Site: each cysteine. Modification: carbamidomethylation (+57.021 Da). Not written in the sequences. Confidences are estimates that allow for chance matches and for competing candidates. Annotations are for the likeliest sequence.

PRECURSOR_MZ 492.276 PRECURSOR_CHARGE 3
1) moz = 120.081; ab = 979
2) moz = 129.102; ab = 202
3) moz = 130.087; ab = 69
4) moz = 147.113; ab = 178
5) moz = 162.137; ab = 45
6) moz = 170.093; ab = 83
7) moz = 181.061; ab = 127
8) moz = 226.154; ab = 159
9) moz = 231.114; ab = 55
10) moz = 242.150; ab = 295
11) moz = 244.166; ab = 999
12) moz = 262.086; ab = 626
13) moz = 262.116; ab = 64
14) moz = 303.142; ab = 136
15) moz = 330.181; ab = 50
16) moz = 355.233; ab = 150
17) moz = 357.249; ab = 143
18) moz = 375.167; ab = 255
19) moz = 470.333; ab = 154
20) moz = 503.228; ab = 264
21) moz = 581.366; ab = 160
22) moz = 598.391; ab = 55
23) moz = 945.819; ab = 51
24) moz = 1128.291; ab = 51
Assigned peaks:
* 120.081 = immonium F
* 129.102 = y1-H2O
* 130.087 = y1-NH3
* 147.113 = y1
* 226.154 = y2-H2O
* 242.150 = LQ internal
* 244.166 = y2
* 262.086 = b2
* 262.116 = FN internal
* 355.233 = LQI internal
* 357.249 = y3
* 375.167 = b3
* 470.333 = y4
* 503.228 = b4
* 581.366 = y5-NH3
* 598.391 = y5
Candidate sequences:
* NM(+15.99)LQFNLQILPK	0.99
Formula: C67H111N17O18S
Share of listed intensity explained: 89%
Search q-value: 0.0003
Taxon: Homo sapiens

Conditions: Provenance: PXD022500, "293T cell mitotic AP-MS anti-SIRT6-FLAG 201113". Taxon: Homo sapiens. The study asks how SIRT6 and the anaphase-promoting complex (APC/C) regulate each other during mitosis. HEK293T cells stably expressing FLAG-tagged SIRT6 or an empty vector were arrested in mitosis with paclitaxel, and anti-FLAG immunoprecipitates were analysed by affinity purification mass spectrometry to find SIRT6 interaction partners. Experimental condition: strain: HEK293T; material: cells; treatment: paclitaxel (mitotic arrest); time: mitosis; medium: DMEM with 10% fetal bovine serum; extract: anti-FLAG immunoprecipitation, in-gel digest. Enzyme used for proteolysis: trypsin. Measured on Q Exactive HF (HCD).